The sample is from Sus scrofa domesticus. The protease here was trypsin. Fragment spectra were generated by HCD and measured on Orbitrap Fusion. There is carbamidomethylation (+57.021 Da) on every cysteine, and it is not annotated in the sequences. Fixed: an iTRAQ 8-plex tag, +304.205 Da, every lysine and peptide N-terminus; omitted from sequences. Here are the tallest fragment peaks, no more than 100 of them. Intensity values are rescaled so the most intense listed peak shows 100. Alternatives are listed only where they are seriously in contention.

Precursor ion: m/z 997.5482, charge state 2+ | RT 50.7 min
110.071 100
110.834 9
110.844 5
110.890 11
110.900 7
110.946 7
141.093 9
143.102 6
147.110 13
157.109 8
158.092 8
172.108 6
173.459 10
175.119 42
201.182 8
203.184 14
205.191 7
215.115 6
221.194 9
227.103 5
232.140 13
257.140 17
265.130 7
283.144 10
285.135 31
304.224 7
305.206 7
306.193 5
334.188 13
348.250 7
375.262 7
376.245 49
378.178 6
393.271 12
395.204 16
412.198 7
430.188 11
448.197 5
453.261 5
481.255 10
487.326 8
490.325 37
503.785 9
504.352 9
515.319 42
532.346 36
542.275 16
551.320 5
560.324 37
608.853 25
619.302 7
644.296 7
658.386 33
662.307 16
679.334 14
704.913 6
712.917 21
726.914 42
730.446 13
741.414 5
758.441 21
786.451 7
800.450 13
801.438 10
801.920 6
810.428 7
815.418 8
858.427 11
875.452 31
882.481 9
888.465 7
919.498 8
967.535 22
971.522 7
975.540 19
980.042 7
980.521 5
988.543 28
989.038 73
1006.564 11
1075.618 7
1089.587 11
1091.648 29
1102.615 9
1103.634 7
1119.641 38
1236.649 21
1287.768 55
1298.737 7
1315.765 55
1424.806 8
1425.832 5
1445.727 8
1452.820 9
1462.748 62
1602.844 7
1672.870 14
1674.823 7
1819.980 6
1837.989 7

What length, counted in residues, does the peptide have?
Number of residues: 14.

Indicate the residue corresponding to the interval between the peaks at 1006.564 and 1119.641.
The two peaks differ by 113.077; this matches leucine or isoleucine (L/I), residue mass 113.084.

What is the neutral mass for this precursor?
First m/z − 1.00728, then × 2: 1993.082 Da.

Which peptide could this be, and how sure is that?
ARPEFTLPVHFYGR
ID confidence: 0.99

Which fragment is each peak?
imm H	110.07
y1-H2O	157.11
y1-NH3	158.09
y1	175.12
y2-NH3	215.12
internal PE	227.10
y2	232.14
internal HF-CO	257.14
internal HF	285.14
internal PVH	334.19
a1	348.25
b1	376.25
y3-NH3	378.18
y3	395.20
internal HFY	448.20
internal PVHF	481.26
a2	504.35
b2-NH3	515.32
b2	532.35
y4	542.28
b7-H2O²⁺	551.32
b7²⁺	560.32
b8²⁺	608.85
b9²⁺	658.39
y5-NH3	662.31
y5	679.33
b10²⁺	726.91
a4	730.45
b4-NH3	741.41
b4	758.44
b11²⁺	800.45
y7-NH3	858.43
y7	875.45
y8-NH3	971.52
y8	988.54
precursor-NH3²⁺	989.04
b6	1006.56
y9	1089.59
a7	1091.65
b7-NH3	1102.62
b7	1119.64
y10	1236.65
a9	1287.77
b9-NH3	1298.74
b9	1315.77
y12-NH3	1445.73
b10	1452.82
y12	1462.75
b13	1819.98

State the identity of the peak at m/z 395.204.
Ion y3 is the peak at m/z 395.204: the last 3 residues (YGR), charge 1+.